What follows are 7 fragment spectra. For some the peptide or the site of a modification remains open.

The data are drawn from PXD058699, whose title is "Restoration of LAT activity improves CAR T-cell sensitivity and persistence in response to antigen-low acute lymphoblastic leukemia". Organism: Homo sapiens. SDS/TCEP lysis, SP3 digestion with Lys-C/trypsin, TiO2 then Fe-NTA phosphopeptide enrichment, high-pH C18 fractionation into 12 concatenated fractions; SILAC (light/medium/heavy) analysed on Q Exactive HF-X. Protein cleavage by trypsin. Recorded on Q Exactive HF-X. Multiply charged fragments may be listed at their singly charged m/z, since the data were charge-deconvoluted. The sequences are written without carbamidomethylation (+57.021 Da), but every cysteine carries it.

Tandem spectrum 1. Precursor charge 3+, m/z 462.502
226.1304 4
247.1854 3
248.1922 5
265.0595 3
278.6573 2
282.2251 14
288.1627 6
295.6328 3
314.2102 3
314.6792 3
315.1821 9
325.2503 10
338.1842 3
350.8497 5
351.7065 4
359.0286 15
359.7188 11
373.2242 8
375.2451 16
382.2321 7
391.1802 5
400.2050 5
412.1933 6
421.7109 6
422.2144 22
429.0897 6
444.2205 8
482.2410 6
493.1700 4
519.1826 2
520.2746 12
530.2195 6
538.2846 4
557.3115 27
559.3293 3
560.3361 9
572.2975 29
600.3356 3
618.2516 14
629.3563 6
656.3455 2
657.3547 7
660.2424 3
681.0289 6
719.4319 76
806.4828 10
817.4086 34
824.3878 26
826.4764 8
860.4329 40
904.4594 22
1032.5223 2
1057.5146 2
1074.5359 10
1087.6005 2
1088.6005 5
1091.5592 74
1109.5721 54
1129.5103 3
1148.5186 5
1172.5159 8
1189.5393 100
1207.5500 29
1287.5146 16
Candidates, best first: {"S(+79.97)RS(+79.97)RS(+79.97)PHYR": 0.40}
Identified fragments:
226.1304 4 b(2)-98
247.1854 3 ?
248.1922 5 ?
265.0595 3 ?
278.6573 2 ?
282.2251 14 ?
288.1627 6 ?
295.6328 3 ?
314.2102 3 ?
314.6792 3 ?
315.1821 9 ?
325.2503 10 ?
338.1842 3 y(2)
350.8497 5 ?
351.7065 4 ?
359.0286 15 ?
359.7188 11 ?
373.2242 8 ?
375.2451 16 ?
382.2321 7 ?
391.1802 5 ?
400.2050 5 ?
412.1933 6 ?
421.7109 6 ?
422.2144 22 ?
429.0897 6 ?
444.2205 8 ?
482.2410 6 ?
493.1700 4 ?
519.1826 2 ?
520.2746 12 ?
530.2195 6 ?
538.2846 4 ?
557.3115 27 ?
559.3293 3 ?
560.3361 9 ?
572.2975 29 y(4)
600.3356 3 ?
618.2516 14 ?
629.3563 6 ?
656.3455 2 ?
657.3547 7 ?
660.2424 3 ?
681.0289 6 ?
719.4319 76 ?
806.4828 10 ?
817.4086 34 ?
824.3878 26 ?
826.4764 8 ?
860.4329 40 ?
904.4594 22 ?
1032.5223 2 ?
1057.5146 2 ?
1074.5359 10 ?
1087.6005 2 ?
1088.6005 5 ?
1091.5592 74 ?
1109.5721 54 ?
1129.5103 3 ?
1148.5186 5 ?
1172.5159 8 ?
1189.5393 100 ?
1207.5500 29 ?
1287.5146 16 ?

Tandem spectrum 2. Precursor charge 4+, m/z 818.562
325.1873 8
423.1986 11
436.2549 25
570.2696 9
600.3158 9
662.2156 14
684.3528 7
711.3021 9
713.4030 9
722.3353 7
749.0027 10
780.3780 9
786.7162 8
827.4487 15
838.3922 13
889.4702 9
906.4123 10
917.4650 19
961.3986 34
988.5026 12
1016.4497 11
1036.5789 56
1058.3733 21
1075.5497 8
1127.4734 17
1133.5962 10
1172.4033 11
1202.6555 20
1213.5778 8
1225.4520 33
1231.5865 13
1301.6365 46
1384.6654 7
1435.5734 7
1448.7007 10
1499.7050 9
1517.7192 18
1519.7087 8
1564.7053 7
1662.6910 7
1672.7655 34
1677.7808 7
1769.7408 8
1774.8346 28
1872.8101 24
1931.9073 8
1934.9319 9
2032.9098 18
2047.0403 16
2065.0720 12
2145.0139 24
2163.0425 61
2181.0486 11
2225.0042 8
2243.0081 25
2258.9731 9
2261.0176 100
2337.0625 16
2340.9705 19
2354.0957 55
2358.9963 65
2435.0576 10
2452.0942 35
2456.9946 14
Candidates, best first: {"GHHVT(+79.97)DSENDEPLNLNAS(+79.97)DSES(+79.97)EELHR": 0.10, "GHHVTDS(+79.97)ENDEPLNLNAS(+79.97)DSES(+79.97)EELHR": 0.10, "GHHVT(+79.97)DSENDEPLNLNAS(+79.97)DS(+79.97)ESEELHR": 0.05, "GHHVTDS(+79.97)ENDEPLNLNAS(+79.97)DS(+79.97)ESEELHR": 0.05}
The peaks do not settle the modification site.
Identified fragments (top candidate):
325.1873 8 ?
423.1986 11 ?
436.2549 25 ?
570.2696 9 ?
600.3158 9 ?
662.2156 14 ?
684.3528 7 ?
711.3021 9 ?
713.4030 9 ?
722.3353 7 ?
749.0027 10 ?
780.3780 9 ?
786.7162 8 ?
827.4487 15 ?
838.3922 13 ?
889.4702 9 ?
906.4123 10 ?
917.4650 19 ?
961.3986 34 ?
988.5026 12 ?
1016.4497 11 ?
1036.5789 56 ?
1058.3733 21 ?
1075.5497 8 ?
1127.4734 17 ?
1133.5962 10 ?
1172.4033 11 b(10)
1202.6555 20 ?
1213.5778 8 ?
1225.4520 33 ?
1231.5865 13 ?
1301.6365 46 ?
1384.6654 7 ?
1435.5734 7 y(12)-98
1448.7007 10 ?
1499.7050 9 ?
1517.7192 18 ?
1519.7087 8 ?
1564.7053 7 ?
1662.6910 7 y(14)-98
1672.7655 34 ?
1677.7808 7 ?
1769.7408 8 ?
1774.8346 28 ?
1872.8101 24 y(16)-98
1931.9073 8 ?
1934.9319 9 ?
2032.9098 18 ?
2047.0403 16 ?
2065.0720 12 ?
2145.0139 24 ?
2163.0425 61 ?
2181.0486 11 ?
2225.0042 8 ?
2243.0081 25 ?
2258.9731 9 ?
2261.0176 100 ?
2337.0625 16 ?
2340.9705 19 ?
2354.0957 55 ?
2358.9963 65 ?
2435.0576 10 ?
2452.0942 35 ?
2456.9946 14 ?

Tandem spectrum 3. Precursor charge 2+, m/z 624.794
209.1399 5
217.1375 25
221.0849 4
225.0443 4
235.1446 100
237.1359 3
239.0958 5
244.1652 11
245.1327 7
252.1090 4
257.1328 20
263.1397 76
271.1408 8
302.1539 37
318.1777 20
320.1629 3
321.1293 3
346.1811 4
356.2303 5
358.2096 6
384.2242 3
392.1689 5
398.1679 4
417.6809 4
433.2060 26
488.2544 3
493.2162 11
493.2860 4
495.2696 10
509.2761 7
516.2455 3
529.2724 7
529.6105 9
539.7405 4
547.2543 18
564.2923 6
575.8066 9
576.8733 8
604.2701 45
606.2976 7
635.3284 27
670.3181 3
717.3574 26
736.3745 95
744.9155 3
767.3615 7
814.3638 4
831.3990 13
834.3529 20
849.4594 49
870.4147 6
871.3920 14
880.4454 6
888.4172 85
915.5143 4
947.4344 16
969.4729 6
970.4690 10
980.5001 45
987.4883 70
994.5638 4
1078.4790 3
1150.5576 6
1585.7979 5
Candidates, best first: {"GIMITAS(+79.97)HNPK": 0.85, "GIMIT(+79.97)ASHNPK": 0.10}
The peaks do not settle the modification site.
Molecular formula: C50H86N15O18PS | Theoretical neutral mass: 1247.5734 Da | Explained intensity: 32% | Termini: one end was not made by the enzyme
Identified fragments (top candidate):
209.1399 5 ?
217.1375 25 ?
221.0849 4 ?
225.0443 4 ?
235.1446 100 ?
237.1359 3 ?
239.0958 5 ?
244.1652 11 y(2)
245.1327 7 ?
252.1090 4 ?
257.1328 20 ?
263.1397 76 ?
271.1408 8 ?
302.1539 37 b(3)
318.1777 20 ?
320.1629 3 ?
321.1293 3 ?
346.1811 4 int MIT
356.2303 5 ?
358.2096 6 y(3)
384.2242 3 ?
392.1689 5 ?
398.1679 4 ?
417.6809 4 y(7)^2
433.2060 26 ?
488.2544 3 ?
493.2162 11 ?
493.2860 4 ?
495.2696 10 y(4)
509.2761 7 ?
516.2455 3 ?
529.2724 7 ?
529.6105 9 ?
539.7405 4 y(9)^2
547.2543 18 ?
564.2923 6 y(5)-98
575.8066 9 precursor-98^2
576.8733 8 ?
604.2701 45 ?
606.2976 7 ?
635.3284 27 y(6)-98
670.3181 3 ?
717.3574 26 ?
736.3745 95 y(7)-98
744.9155 3 ?
767.3615 7 ?
814.3638 4 ?
831.3990 13 ?
834.3529 20 y(7)
849.4594 49 y(8)-98
870.4147 6 ?
871.3920 14 ?
880.4454 6 ?
888.4172 85 ?
915.5143 4 ?
947.4344 16 y(8)
969.4729 6 ?
970.4690 10 ?
980.5001 45 y(9)-98
987.4883 70 ?
994.5638 4 ?
1078.4790 3 y(9)
1150.5576 6 ?
1585.7979 5 ?

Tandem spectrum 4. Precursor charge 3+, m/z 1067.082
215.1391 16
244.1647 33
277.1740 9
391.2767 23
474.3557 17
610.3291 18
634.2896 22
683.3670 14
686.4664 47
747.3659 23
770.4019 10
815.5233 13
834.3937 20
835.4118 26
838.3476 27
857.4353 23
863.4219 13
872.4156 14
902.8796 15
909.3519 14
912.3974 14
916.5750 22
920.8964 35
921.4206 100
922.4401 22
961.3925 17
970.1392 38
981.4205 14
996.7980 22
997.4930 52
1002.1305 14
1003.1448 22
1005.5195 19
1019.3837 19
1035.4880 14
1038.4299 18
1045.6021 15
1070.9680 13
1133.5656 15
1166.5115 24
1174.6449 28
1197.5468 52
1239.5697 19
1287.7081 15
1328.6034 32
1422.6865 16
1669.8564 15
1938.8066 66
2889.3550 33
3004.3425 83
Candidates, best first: {"LEDS(+79.97)EVRSVAS(+79.97)NQS(+79.97)EMEFSSLQDM(+15.99)PK": 0.50, "LEDSEVRS(+79.97)VAS(+79.97)NQS(+79.97)EMEFSSLQDM(+15.99)PK": 0.25}
The peaks do not settle the modification site.
Identified fragments (top candidate):
215.1391 16 a(2)
244.1647 33 y(2)
277.1740 9 ?
391.2767 23 ?
474.3557 17 ?
610.3291 18 ?
634.2896 22 y(5)
683.3670 14 y(6)-64
686.4664 47 ?
747.3659 23 y(6)
770.4019 10 y(7)-64
815.5233 13 ?
834.3937 20 y(7)
835.4118 26 ?
838.3476 27 ?
857.4353 23 y(8)-64
863.4219 13 ?
872.4156 14 ?
902.8796 15 ?
909.3519 14 ?
912.3974 14 ?
916.5750 22 ?
920.8964 35 ?
921.4206 100 y(8)
922.4401 22 ?
961.3925 17 ?
970.1392 38 ?
981.4205 14 ?
996.7980 22 ?
997.4930 52 b(9)-98
1002.1305 14 ?
1003.1448 22 ?
1005.5195 19 ?
1019.3837 19 ?
1035.4880 14 ?
1038.4299 18 ?
1045.6021 15 ?
1070.9680 13 ?
1133.5656 15 ?
1166.5115 24 b(10)
1174.6449 28 ?
1197.5468 52 y(10)
1239.5697 19 ?
1287.7081 15 ?
1328.6034 32 y(11)
1422.6865 16 ?
1669.8564 15 ?
1938.8066 66 ?
2889.3550 33 ?
3004.3425 83 ?

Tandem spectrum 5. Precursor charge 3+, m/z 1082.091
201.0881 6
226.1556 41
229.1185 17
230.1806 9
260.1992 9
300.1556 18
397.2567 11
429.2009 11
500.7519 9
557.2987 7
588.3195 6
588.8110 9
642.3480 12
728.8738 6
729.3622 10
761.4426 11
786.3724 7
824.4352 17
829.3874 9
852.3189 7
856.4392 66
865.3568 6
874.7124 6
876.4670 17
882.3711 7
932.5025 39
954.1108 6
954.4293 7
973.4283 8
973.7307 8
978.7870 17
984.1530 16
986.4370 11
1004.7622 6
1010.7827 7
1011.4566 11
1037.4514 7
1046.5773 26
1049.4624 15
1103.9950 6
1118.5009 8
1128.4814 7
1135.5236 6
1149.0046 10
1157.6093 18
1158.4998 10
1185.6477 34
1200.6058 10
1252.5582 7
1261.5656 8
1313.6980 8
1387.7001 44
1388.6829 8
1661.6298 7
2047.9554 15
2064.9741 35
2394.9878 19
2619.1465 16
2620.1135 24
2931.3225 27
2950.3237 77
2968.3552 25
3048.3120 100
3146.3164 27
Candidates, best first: {"LDAEPKPCS(+79.97)DTNS(+79.97)DS(+79.97)PDEGLDHNIHIK": 0.40, "LDAEPKPCS(+79.97)DT(+79.97)NSDS(+79.97)PDEGLDHNIHIK": 0.25, "LDAEPKPCSDT(+79.97)NS(+79.97)DS(+79.97)PDEGLDHNIHIK": 0.20}
The peaks do not settle the modification site.
Identified fragments (top candidate):
201.0881 6 ?
226.1556 41 ?
229.1185 17 b(2)
230.1806 9 ?
260.1992 9 y(2)
300.1556 18 b(3)
397.2567 11 y(3)
429.2009 11 b(4)
500.7519 9 ?
557.2987 7 ?
588.3195 6 y(10)^2
588.8110 9 ?
642.3480 12 ?
728.8738 6 ?
729.3622 10 ?
761.4426 11 y(6)
786.3724 7 y(14)-98^2
824.4352 17 ?
829.3874 9 ?
852.3189 7 ?
856.4392 66 ?
865.3568 6 ?
874.7124 6 ?
876.4670 17 y(7)
882.3711 7 ?
932.5025 39 ?
954.1108 6 ?
954.4293 7 ?
973.4283 8 ?
973.7307 8 ?
978.7870 17 ?
984.1530 16 ?
986.4370 11 ?
1004.7622 6 ?
1010.7827 7 ?
1011.4566 11 ?
1037.4514 7 ?
1046.5773 26 y(9)
1049.4624 15 ?
1103.9950 6 ?
1118.5009 8 ?
1128.4814 7 ?
1135.5236 6 ?
1149.0046 10 ?
1157.6093 18 y(10)-18
1158.4998 10 ?
1185.6477 34 ?
1200.6058 10 ?
1252.5582 7 ?
1261.5656 8 ?
1313.6980 8 ?
1387.7001 44 y(12)
1388.6829 8 ?
1661.6298 7 ?
2047.9554 15 ?
2064.9741 35 ?
2394.9878 19 ?
2619.1465 16 ?
2620.1135 24 ?
2931.3225 27 ?
2950.3237 77 ?
2968.3552 25 ?
3048.3120 100 ?
3146.3164 27 ?

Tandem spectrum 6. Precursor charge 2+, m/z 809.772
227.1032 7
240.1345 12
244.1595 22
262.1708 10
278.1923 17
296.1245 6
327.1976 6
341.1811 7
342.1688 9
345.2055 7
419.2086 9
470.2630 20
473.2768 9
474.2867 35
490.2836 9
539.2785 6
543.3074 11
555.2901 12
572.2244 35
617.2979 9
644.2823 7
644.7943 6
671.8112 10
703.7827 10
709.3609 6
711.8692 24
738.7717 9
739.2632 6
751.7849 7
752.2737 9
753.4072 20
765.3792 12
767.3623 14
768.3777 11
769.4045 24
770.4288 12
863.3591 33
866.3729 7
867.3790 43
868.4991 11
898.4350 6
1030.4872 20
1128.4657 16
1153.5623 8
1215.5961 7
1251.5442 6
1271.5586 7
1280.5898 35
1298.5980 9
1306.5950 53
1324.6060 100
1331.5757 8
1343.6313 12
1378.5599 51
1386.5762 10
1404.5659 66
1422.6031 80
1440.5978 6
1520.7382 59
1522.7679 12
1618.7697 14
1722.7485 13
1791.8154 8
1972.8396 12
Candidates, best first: {"GRECS(+79.97)PT(+79.97)SS(+79.97)LER": 0.20, "GRECS(+79.97)PT(+79.97)S(+79.97)SLER": 0.15, "GRECS(+79.97)PTS(+79.97)S(+79.97)LER": 0.15}
The peaks do not settle the modification site.
Identified fragments (top candidate):
227.1032 7 ?
240.1345 12 ?
244.1595 22 ?
262.1708 10 ?
278.1923 17 ?
296.1245 6 ?
327.1976 6 ?
341.1811 7 ?
342.1688 9 ?
345.2055 7 ?
419.2086 9 ?
470.2630 20 ?
473.2768 9 ?
474.2867 35 ?
490.2836 9 ?
539.2785 6 ?
543.3074 11 ?
555.2901 12 ?
572.2244 35 b(5)-98
617.2979 9 ?
644.2823 7 ?
644.7943 6 ?
671.8112 10 ?
703.7827 10 ?
709.3609 6 ?
711.8692 24 ?
738.7717 9 ?
739.2632 6 ?
751.7849 7 ?
752.2737 9 ?
753.4072 20 ?
765.3792 12 ?
767.3623 14 ?
768.3777 11 ?
769.4045 24 ?
770.4288 12 ?
863.3591 33 ?
866.3729 7 ?
867.3790 43 ?
868.4991 11 ?
898.4350 6 ?
1030.4872 20 ?
1128.4657 16 ?
1153.5623 8 ?
1215.5961 7 ?
1251.5442 6 ?
1271.5586 7 ?
1280.5898 35 ?
1298.5980 9 ?
1306.5950 53 ?
1324.6060 100 ?
1331.5757 8 ?
1343.6313 12 ?
1378.5599 51 ?
1386.5762 10 ?
1404.5659 66 ?
1422.6031 80 ?
1440.5978 6 ?
1520.7382 59 ?
1522.7679 12 ?
1618.7697 14 ?
1722.7485 13 ?
1791.8154 8 ?
1972.8396 12 ?

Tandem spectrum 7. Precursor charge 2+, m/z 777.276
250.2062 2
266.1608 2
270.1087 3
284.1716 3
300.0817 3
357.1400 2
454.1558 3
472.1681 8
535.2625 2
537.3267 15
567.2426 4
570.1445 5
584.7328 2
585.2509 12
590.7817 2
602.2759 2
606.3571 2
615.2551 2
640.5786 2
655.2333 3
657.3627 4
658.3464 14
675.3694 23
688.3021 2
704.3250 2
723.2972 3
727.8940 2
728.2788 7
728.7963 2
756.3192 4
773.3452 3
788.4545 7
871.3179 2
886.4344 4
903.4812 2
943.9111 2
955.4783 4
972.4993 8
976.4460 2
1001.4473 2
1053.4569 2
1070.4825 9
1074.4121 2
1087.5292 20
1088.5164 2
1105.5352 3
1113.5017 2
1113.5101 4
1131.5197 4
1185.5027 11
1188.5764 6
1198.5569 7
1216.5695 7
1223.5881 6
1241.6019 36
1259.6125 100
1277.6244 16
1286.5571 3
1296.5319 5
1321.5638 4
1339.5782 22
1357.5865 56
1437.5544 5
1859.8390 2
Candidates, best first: {"ATDS(+79.97)DLS(+79.97)S(+79.97)PRHK": 0.85}
Molecular formula: C53H91N18O30P3 | Theoretical neutral mass: 1552.5361 Da | Explained intensity: 13%
Identified fragments:
250.2062 2 ?
266.1608 2 y(2)-18
270.1087 3 b(3)-18
284.1716 3 y(2)
300.0817 3 ?
357.1400 2 b(4)-98
454.1558 3 ?
472.1681 8 b(5)-98
535.2625 2 ?
537.3267 15 y(4)
567.2426 4 ?
570.1445 5 b(5)
584.7328 2 y(9)-98^2
585.2509 12 b(6)-98
590.7817 2 ?
602.2759 2 ?
606.3571 2 ?
615.2551 2 ?
640.5786 2 ?
655.2333 3 b(11)-98^2
657.3627 4 ?
658.3464 14 ?
675.3694 23 ?
688.3021 2 ?
704.3250 2 y(5)
723.2972 3 ?
727.8940 2 ?
728.2788 7 ?
728.7963 2 ?
756.3192 4 ?
773.3452 3 y(6)-98
788.4545 7 ?
871.3179 2 y(6)
886.4344 4 y(7)-98
903.4812 2 ?
943.9111 2 ?
955.4783 4 ?
972.4993 8 ?
976.4460 2 ?
1001.4473 2 y(8)-98
1053.4569 2 ?
1070.4825 9 ?
1074.4121 2 ?
1087.5292 20 ?
1088.5164 2 ?
1105.5352 3 ?
1113.5017 2 ?
1113.5101 4 ?
1131.5197 4 ?
1185.5027 11 ?
1188.5764 6 ?
1198.5569 7 ?
1216.5695 7 ?
1223.5881 6 ?
1241.6019 36 ?
1259.6125 100 ?
1277.6244 16 ?
1286.5571 3 ?
1296.5319 5 ?
1321.5638 4 ?
1339.5782 22 ?
1357.5865 56 ?
1437.5544 5 ?
1859.8390 2 ?